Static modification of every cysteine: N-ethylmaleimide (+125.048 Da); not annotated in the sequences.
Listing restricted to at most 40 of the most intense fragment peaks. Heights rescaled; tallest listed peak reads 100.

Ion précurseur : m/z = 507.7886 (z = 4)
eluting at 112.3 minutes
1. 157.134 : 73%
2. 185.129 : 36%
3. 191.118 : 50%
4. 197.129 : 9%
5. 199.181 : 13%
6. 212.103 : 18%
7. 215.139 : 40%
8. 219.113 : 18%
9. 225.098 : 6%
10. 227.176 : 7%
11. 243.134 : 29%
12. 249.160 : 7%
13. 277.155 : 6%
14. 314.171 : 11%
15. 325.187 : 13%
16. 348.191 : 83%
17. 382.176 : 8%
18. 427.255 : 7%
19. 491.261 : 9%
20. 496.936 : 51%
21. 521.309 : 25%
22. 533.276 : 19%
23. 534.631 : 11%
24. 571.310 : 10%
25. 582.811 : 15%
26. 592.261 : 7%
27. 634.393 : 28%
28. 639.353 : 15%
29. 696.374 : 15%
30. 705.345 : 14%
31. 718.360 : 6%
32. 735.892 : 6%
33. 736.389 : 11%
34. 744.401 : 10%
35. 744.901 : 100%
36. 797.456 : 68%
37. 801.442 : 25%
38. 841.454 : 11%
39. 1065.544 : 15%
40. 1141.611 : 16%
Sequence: ALEILPNLVSHK(+8)IEDYR(+10)
Conf.: near certain
Modifications: a heavy SILAC label on K12 and a heavy SILAC label on R17
Chemical formula: C79[13C]12H148N18[15N]6O27
Theoretical neutral mass: 2027.1170 Da
Precursor error: +4.1 ppm
Explained intensity: 71%
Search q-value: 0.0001
Source protein: T-complex protein 1 subunit theta (CCT8, Q7K3J0)
Position in protein: 139-155
Residues whose order the peaks leave open: A1-L2, S10-H11, E14-D15, Y16-R17
Assignments: a(2) (157.134) | b(2) (185.129) | int(IL-CO) (199.181) | int(PN) (212.103) | int(LE-CO) (215.139) | int(SH) (225.098) | int(IL) (227.176) | int(LE) (243.134) | b(3) (314.171) | int(LPN) (325.187) | y(2) (348.191) | b(4) (427.255) | y(12)³⁺ (496.936) | y(8)²⁺ (533.276) | y(13)³⁺ (534.631) | y(9)²⁺ (582.811) | y(4) (592.261) | y(10)²⁺ (639.353) | y(11)²⁺ (696.374) | y(5) (705.345) | y(12)-H2O²⁺ (735.892) | y(12)-NH3²⁺ (736.389) | y(12)²⁺ (744.901) | y(13)²⁺ (801.442) | y(6) (841.454) | y(8) (1065.544)

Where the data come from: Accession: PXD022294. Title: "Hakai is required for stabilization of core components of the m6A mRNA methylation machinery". This one is from Drosophila melanogaster. The sample: strain: S2R+; material: cells; silac mix: Hakai knockdown (heavy) vs lacZ control knockdown (light), forward. Proteins were proteolysed with trypsin. Instrument: Q Exactive Plus (fragmentation by HCD).